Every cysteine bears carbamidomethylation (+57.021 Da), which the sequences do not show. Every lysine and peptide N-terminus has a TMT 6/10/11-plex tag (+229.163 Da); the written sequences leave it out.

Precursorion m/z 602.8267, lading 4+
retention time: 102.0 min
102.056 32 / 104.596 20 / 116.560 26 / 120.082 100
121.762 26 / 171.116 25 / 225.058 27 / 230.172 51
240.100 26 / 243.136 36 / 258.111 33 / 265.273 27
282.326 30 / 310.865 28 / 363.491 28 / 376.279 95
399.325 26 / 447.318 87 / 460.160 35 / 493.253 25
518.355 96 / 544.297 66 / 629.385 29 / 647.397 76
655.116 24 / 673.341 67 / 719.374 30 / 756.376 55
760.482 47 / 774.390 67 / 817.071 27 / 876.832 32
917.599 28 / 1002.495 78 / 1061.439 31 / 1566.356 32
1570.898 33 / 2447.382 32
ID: QADETLDFEEQILEAAK (prob. 99%)
Mods: only the fixed ones | Error: +10.5 ppm | Intensity explained: 64% | Bond coverage: 9 of 16 | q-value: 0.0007 | Order not fixed by the main ion series: Q1-D3, L6-D7, F8-I12
Peak identities:
102.056 32 (imm(E)) / 104.596 20 (unassigned) / 116.560 26 (unassigned) / 120.082 100 (imm(F))
121.762 26 (unassigned) / 171.116 25 (unassigned) / 225.058 27 (unassigned) / 230.172 51 (tag ion)
240.100 26 (internal EQ-H2O) / 243.136 36 (internal LE) / 258.111 33 (internal EQ) / 265.273 27 (unassigned)
282.326 30 (unassigned) / 310.865 28 (unassigned) / 363.491 28 (unassigned) / 376.279 95 (y1)
399.325 26 (unassigned) / 447.318 87 (y2) / 460.160 35 (unassigned) / 493.253 25 (unassigned)
518.355 96 (y3) / 544.297 66 (b3) / 629.385 29 (y4-H2O) / 647.397 76 (y4)
655.116 24 (unassigned) / 673.341 67 (b4) / 719.374 30 (unassigned) / 756.376 55 (b5-H2O)
760.482 47 (y5) / 774.390 67 (b5) / 817.071 27 (unassigned) / 876.832 32 (unassigned)
917.599 28 (unassigned) / 1002.495 78 (b7) / 1061.439 31 (unassigned) / 1566.356 32 (unassigned)
1570.898 33 (unassigned) / 2447.382 32 (unassigned)

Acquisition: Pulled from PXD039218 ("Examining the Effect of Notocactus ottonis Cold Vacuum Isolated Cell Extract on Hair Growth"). Conditions of this sample: organism: Mus musculus; material: skin; treatment: vehicle (propylene glycol, ethanol, water); time: 1 week; fraction: 4. Cleavage enzyme: trypsin. Setup: Q Exactive, HCD.